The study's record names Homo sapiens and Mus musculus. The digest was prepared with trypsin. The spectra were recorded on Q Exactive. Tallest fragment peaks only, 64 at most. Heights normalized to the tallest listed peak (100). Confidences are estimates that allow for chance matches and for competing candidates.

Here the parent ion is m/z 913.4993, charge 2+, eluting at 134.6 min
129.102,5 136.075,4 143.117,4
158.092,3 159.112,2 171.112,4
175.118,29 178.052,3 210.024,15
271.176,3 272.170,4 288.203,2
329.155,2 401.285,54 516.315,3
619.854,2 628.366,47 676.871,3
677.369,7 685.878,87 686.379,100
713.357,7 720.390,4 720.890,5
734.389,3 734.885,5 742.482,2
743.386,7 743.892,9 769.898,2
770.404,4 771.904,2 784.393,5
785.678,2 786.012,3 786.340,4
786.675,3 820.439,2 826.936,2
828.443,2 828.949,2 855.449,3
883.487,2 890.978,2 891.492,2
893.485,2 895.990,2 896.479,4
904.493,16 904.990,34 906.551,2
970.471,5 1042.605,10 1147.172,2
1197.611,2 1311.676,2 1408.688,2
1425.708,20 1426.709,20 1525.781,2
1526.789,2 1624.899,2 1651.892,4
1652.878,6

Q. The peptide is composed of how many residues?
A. 16 residues long.

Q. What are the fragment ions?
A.
175.118 y1 +R
288.203 y2 +L
401.285 y3 +L
516.315 y4 +D
742.482 y6 +IL
1042.605 y8 +HY
628.366 y10++ +GR
685.878 y11++ +D
743.386 y12++ +N(deam)
771.904 y13++ +G
828.443 y14++ +I
171.112 b2 +GI
784.393 b8
1197.611 b11 +HYI
1425.708 b13 +LD
713.357 b13++
769.898 b14++ +L
1651.892 b15 +L
158.092 y1-NH3
271.176 y2-NH3
619.854 y10-NH3++
676.871 y11-H2O++
677.369 y11-NH3++
734.389 y12-H2O++
734.885 y12-NH3++
1525.781 y13-NH3
1408.688 b13-NH3
143.117 a2
904.493 precursor-H2O++
904.990 precursor-NH3++
329.155 DGR internal
136.075 Y immonium
686.379 y11++ 13C
743.892 y12++ 13C
770.404 b14++ 13C
828.949 y14++ 13C
1426.709 b13 13C
1526.789 y13-NH3 13C

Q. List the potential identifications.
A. GIIGN(deam)DGRHYILDLLR
Assignment confidence: 99%

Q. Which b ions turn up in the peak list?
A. b2, b8, b11, b13, b14 and b15.

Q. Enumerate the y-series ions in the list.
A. y1, y2, y3, y4, y6, y8, y10, y11, y12, y13 and y14.

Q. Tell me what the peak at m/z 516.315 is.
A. The ion y4 accounts for m/z 516.315: the last 4 residues (DLLR), charge 1+.

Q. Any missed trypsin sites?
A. 1 in total, after R8.